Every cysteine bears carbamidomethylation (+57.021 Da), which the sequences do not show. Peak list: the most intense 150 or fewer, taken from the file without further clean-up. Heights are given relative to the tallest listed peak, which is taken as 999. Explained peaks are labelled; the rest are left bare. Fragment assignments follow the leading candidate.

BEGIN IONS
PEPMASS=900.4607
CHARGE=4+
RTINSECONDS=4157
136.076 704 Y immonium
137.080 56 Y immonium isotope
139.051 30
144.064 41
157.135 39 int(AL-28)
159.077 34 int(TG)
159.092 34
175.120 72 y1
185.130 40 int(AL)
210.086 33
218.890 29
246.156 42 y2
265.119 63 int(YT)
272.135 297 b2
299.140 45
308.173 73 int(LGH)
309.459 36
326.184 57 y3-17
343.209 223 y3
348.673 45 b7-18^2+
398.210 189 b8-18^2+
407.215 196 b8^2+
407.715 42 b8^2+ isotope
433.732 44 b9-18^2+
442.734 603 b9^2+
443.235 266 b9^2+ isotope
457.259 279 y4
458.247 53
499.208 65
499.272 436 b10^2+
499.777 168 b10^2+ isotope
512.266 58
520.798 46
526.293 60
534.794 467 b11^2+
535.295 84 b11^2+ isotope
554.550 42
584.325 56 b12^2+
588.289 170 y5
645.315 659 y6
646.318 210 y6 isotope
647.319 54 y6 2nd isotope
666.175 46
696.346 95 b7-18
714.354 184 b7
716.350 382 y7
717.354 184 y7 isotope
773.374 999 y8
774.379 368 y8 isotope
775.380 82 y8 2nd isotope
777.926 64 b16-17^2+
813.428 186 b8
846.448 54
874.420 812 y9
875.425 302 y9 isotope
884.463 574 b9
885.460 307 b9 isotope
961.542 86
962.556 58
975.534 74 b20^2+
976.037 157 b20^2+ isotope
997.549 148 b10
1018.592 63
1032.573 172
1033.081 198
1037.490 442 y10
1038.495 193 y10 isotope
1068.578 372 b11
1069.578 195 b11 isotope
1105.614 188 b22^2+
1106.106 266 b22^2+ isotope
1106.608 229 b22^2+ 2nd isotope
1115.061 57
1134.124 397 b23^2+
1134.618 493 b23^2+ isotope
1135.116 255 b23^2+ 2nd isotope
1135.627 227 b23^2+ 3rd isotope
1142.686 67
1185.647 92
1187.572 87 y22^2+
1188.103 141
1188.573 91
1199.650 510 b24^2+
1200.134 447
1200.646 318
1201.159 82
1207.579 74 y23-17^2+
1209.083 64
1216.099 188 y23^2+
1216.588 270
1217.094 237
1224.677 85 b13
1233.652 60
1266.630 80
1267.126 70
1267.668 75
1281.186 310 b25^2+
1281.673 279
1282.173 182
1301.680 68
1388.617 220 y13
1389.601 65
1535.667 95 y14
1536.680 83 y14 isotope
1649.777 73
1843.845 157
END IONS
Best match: RN[Deamidated]GQLGSVALAVGFSLALGHLFGMYYTGAGMNPAR as its M+1 isotope [high]
Protein match: Lens fiber major intrinsic protein (MIP, P30301)
Location: 153-187
Organism: Homo sapiens
Precursor neutral mass: 3597.814 Da (M+1 peak)

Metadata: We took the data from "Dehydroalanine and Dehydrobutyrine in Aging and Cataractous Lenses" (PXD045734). The sample was sourced from Homo sapiens. Sample conditions: material: lens fiber cells; extract: urea-insoluble fraction; lens region: outer nucleus. enzyme=trypsin. The mass spectrometer used was Q Exactive, with HCD as the fragmentation method.